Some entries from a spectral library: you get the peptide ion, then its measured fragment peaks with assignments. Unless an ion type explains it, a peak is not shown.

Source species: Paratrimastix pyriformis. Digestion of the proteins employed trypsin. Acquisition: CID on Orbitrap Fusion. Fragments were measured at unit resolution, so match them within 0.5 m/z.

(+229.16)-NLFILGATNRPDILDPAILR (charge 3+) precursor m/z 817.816
457.22,2.1 (b2)
530.32,3.8 (b8++)
569.36,48.6 (y5)
570.45,14.6 (y5 isotope)
604.35,2.2 (b3)
665.56,3.9 (b10++)
717.42,3.0 (b4)
771.68,15.4 (b12++)
910.59,4.5 (y8)
911.60,2.2 (y8 isotope)
942.42,100.0 (b15++)
How sure: 0.99

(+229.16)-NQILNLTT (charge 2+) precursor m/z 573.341
221.15,12.6 (y2)
334.18,3.5 (y3)
448.19,4.6 (y4)
472.35,3.5 (b2)
561.28,5.7 (y5)
564.37,100.0 (parent-H2O++)
585.36,7.1 (b3)
698.39,13.3 (b4)
812.48,13.7 (b5)
925.60,32.1 (b6)
How sure: 0.99

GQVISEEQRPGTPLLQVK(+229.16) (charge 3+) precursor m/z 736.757
285.22,5.9 (b3)
376.27,12.3 (y1)
464.02,20.9 (y6++)
475.30,11.1 (y2)
591.40,100.0 (b11++ or y9++)
603.36,14.4 (y3)
604.35,5.3 (y3 isotope)
642.19,8.4 (y15+++ or b12++)
675.05,4.8 (y16+++)
716.60,8.8 (y4)
747.19,3.6 (b14++)
798.25,12.8 (y12++)
803.73,19.2 (b15++)
862.98,12.0 (y13++)
867.83,14.1 (b16++)
906.41,29.1 (y14++)
916.89,6.9 (b17++)
926.58,7.3 (y6)
962.52,11.3 (y15++)
1012.37,10.7 (y16++)
1027.52,18.4 (b9)
1028.52,13.2 (b9 isotope)
1282.74,3.8 (b12)
How sure: 0.99